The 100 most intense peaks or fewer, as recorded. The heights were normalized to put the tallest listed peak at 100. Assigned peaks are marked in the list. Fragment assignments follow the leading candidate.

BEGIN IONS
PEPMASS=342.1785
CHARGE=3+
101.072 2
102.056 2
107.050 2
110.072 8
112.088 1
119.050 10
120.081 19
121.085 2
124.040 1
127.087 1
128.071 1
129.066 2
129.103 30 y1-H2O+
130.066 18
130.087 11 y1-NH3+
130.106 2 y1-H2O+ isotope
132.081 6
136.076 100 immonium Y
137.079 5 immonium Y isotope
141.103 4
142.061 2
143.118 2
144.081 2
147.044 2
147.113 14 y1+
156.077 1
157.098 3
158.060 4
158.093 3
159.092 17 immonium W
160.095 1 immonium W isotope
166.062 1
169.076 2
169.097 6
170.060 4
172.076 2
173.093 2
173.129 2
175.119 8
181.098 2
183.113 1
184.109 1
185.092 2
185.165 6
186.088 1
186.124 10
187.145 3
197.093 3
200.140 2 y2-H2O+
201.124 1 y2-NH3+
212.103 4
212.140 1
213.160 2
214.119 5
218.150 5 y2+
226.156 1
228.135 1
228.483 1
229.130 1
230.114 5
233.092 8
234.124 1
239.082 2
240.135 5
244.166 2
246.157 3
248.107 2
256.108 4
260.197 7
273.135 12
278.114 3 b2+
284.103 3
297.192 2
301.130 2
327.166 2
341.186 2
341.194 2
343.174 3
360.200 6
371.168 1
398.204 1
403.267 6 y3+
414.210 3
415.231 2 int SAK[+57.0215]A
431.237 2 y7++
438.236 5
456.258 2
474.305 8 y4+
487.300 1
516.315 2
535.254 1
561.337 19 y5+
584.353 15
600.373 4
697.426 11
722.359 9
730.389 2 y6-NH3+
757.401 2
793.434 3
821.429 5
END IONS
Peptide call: YNWSAK[+57.0215]AK
Reliability: 0.90
Mods: carbamidomethylation on K6
Elemental formula: C47H69N13O13
Matched intensity: 43%
Measured neutral mass: 1023.514 Da

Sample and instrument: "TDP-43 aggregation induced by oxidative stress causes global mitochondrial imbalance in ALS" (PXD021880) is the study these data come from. Material from Mus musculus was analysed. Proteolysis was carried out with trypsin. The spectra were recorded on Q Exactive HF. Processing: isotope clusters collapsed and converted to charge 1; other peaks left as measured.